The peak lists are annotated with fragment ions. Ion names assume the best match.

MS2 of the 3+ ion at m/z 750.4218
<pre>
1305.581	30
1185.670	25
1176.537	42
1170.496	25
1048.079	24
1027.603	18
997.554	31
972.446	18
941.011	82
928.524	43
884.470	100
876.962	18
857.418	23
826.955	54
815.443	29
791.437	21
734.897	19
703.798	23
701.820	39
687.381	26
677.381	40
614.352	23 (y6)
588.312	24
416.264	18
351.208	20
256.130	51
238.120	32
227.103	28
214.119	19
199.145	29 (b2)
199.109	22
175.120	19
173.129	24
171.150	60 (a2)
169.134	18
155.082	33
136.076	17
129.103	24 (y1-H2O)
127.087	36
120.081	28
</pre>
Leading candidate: VVSEPAAQALVNLSQKPELAGK
ID confidence: toss-up
Lower-ranked matches: n/a
Probably mixed in: VPEGFDYELYNR [z=2] - y1 175.120, y6 857.418, y7 972.446, y9 1176.537, y10 1305.581

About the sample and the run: Protein digestion was performed with trypsin. Fragmentation: HCD.